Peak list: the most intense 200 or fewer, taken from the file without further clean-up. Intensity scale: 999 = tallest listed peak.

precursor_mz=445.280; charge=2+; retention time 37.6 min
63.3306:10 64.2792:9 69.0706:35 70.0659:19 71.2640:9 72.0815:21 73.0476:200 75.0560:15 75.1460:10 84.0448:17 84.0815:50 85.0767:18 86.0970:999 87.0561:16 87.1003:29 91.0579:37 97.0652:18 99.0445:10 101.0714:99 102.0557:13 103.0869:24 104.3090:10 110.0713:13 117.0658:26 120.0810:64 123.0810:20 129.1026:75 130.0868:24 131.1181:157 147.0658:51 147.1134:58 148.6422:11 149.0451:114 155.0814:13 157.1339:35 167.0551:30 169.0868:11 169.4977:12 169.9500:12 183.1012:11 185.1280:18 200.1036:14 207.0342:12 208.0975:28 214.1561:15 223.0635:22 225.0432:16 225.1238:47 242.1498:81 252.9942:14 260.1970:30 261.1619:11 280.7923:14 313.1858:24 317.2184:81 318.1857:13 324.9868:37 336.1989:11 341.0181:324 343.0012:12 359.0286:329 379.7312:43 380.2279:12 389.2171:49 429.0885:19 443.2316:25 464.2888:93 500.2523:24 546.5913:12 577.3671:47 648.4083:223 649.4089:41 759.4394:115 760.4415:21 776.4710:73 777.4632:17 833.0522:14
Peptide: IQALFGLK
Posterior probability: 0.99
Modified residues: none
Explained intensity: 56%
Bonds covered: 7 of 7
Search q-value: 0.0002
From protein: CobW/P47K family protein (ANACAC_00093, B0M9D0)
Observed mass: 888.545 Da
Order not fixed by the main ion series: none
Fragment annotation: 147.1134 -> y1; 260.1970 -> y2; 317.2184 -> y3; 464.2888 -> y4; 577.3671 -> y5; 648.4083 -> y6; 776.4710 -> y7; 242.1498 -> b2; 313.1858 -> b3; 129.1026 -> y1-H2O; 130.0868 -> y1-NH3; 759.4394 -> y7-NH3; 380.2279 -> y7-NH3^2; 225.1238 -> b2-NH3; 214.1561 -> a2; 157.1339 -> internal AL-CO; 185.1280 -> internal AL; 200.1036 -> internal QA; 261.1619 -> internal LF; 389.2171 -> internal ALFG; 84.0448 -> immonium Q-NH3; 84.0815 -> immonium K-NH3; 86.0970 -> immonium L/I; 101.0714 -> immonium Q; 120.0810 -> immonium F; 87.1003 -> immonium L/I isotope; 649.4089 -> y6 isotope; 760.4415 -> y7-NH3 isotope

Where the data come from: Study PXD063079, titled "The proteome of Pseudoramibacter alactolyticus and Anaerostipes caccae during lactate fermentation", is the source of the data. Organisms in this study: Anaerostipes caccae and Pseudoramibacter alactolyticus. The sample: material: cells; time: mid-exponential phase. The digest was prepared with trypsin. Instrument used: Q Exactive. Fragmentation used: HCD.